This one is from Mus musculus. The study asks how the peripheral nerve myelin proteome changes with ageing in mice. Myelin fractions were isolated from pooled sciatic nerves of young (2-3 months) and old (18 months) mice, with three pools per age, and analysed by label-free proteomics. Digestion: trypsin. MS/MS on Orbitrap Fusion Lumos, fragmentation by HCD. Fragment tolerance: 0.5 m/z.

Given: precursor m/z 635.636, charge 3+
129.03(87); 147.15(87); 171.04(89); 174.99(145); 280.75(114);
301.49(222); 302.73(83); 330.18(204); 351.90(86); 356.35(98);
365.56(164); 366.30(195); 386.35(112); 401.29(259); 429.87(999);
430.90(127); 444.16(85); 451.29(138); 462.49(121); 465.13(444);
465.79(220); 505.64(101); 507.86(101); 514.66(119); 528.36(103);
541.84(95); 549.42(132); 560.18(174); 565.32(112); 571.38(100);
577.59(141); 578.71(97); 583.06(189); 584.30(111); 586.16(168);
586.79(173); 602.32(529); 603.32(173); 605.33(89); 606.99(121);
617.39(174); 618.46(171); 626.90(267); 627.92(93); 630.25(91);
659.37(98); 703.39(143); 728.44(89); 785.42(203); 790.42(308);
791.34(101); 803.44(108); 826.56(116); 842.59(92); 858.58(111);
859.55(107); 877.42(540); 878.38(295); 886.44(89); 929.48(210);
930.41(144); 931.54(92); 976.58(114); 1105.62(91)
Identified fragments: 602.32 [y5], 703.39 [y6], 790.42 [y7], 877.42 [y8], 976.58 [y9], 560.18 [b5], 280.75 [b5++], 659.37 [b6], 330.18 [b6++], 858.58 [b9], 429.87 [b9++], 929.48 [b10], 465.13 [b10++], 549.42 [b12-H2O++], 401.29 [b8++ or y3-NH3], 603.32 [y5 M+1], 791.34 [y7 M+1], 878.38 [y8 M+1], 930.41 [b10 M+1]
Suggested sequence: [Carbamyl]-GHQGHVAAGAVSSTPSNER (0.85)
Modified residues: carbamylation on the N-terminus; Molecular formula: C76H121N29O29; Intensity explained: 47%; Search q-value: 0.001; From protein: Synemin (Synm, Q70IV5); Order not shown by the fragments: G1-H5, A7-G9, P15-R19